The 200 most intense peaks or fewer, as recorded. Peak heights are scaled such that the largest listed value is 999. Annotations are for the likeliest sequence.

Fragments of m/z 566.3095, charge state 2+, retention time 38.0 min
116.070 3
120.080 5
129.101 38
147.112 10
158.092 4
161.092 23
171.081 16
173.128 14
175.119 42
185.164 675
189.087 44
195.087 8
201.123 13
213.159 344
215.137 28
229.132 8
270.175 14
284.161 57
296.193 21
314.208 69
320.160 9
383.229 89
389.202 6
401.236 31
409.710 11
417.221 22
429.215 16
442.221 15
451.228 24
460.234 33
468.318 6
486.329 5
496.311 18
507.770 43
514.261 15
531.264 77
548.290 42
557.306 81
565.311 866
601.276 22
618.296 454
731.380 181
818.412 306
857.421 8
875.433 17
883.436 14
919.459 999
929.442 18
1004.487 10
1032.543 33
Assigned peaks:
y8: 919.46
a2: 185.16
y5: 618.30
b2: 213.16
y7: 818.41
y6: 731.38
b4-18: 383.23
p-18^2: 557.31
y4: 531.26
b3: 314.21
internal TS: 189.09
y9-18^2: 507.77
y1: 175.12
y9: 1032.54
y8^2: 460.23
b4: 401.24
internal IT: 215.14
y8-18^2: 451.23
internal TS-28: 161.09
y3: 417.22
b5-18: 496.31
internal SI-28: 173.13
internal SI: 201.12
y7^2: 409.71
internal TSIS: 389.20
y1-17: 158.09
Likeliest peptide: VITSISNNQR - confident
Modified residues: none | Molecular formula: C46H82N16O17 | Calculated mass: 1130.6044 Da | Explained intensity: 75% | Backbone bonds with an ion: 8 of 9 | Observed mass: 1130.604 Da | Order taken from the database: N8-Q9

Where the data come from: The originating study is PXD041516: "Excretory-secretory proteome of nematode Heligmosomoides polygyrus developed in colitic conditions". Taxon: Heligmosomoides polygyrus bakeri. Sample conditions: material: excretory-secretory products; time: L4 stage (6 days post infection). The proteins were cleaved with trypsin. What were the spectra measured on? LTQ Orbitrap Elite.